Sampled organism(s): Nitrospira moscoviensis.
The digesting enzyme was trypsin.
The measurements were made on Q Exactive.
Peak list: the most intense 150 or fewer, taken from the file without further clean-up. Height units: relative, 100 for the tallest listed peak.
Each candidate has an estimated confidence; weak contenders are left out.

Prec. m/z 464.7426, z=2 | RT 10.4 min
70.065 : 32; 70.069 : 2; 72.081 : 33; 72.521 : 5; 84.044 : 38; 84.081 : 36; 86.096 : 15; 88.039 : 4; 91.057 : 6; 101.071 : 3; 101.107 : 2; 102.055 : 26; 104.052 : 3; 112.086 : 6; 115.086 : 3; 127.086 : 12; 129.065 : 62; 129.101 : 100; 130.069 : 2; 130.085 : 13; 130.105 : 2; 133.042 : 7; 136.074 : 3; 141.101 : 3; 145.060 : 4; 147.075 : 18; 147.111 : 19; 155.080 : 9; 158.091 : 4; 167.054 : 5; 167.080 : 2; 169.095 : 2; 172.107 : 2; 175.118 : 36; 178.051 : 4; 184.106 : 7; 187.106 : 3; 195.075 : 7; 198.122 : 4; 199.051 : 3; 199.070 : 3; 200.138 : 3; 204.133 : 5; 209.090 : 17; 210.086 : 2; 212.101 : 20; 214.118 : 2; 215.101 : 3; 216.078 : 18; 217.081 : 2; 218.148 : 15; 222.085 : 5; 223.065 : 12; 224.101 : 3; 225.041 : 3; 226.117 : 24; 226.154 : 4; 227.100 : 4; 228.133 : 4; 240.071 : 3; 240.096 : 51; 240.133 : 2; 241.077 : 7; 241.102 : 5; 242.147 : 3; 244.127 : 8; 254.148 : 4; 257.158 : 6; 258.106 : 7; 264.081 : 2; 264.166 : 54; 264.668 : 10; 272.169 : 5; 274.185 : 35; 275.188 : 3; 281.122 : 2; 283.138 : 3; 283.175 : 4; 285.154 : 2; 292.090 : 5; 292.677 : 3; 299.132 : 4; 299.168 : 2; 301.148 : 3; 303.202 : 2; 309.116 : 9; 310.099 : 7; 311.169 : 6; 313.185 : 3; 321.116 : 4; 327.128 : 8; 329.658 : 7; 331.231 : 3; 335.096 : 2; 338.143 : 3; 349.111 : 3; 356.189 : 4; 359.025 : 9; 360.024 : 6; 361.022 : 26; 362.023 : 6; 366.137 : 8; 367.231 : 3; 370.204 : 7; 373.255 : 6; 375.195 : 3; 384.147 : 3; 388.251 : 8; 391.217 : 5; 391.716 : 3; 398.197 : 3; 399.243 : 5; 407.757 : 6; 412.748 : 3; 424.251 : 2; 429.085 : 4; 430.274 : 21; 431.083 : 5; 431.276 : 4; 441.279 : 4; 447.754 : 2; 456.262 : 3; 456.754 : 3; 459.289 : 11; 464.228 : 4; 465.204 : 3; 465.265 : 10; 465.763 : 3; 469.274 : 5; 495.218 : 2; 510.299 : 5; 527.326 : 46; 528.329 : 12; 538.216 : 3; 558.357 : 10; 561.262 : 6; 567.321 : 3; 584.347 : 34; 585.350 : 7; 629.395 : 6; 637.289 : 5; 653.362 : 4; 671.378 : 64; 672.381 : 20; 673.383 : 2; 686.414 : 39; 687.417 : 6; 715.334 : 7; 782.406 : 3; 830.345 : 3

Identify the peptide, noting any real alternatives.
EQSGPGVVR (99%)

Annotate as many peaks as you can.
m/z 70.065: P immonium
m/z 72.081: V immonium
m/z 84.044: E-18 immonium
m/z 101.071: Q immonium
m/z 102.055: a1
m/z 112.086: R-17 immonium
m/z 158.091: y1-17
m/z 175.118: y1
m/z 212.101: int GPG
m/z 240.096: b2-18
m/z 241.077: b2-17
m/z 254.148: int PGV
m/z 257.158: y2-17
m/z 258.106: b2
m/z 264.166: y5^2+
m/z 264.668: y5^2+ M+1
m/z 274.185: y2
m/z 275.188: y2 M+1
m/z 292.677: y6^2+
m/z 299.132: int SGPG
m/z 311.169: int GPGV
m/z 327.128: b3-18
m/z 373.255: y3
m/z 384.147: b4-18
m/z 391.217: y8-18^2+
m/z 391.716: y8-18^2+ M+1
m/z 430.274: y4
m/z 431.276: y4 M+1
m/z 510.299: y5-17
m/z 527.326: y5
m/z 528.329: y5 M+1
m/z 538.216: b6-18
m/z 567.321: y6-17
m/z 584.347: y6
m/z 585.350: y6 M+1
m/z 637.289: b7-18
m/z 653.362: y7-18
m/z 671.378: y7
m/z 672.381: y7 M+1
m/z 673.383: y7 M+2
m/z 782.406: y8-17
Another precursor seems to contribute: DKGAVAGLAK, charge 2, m/z 465.27; its peaks: y1 147.111, y2 218.148, b2 244.127, b3 301.148, y3 331.231, y4 388.251, y5 459.289, y6 558.357, y7 629.395, y8 686.414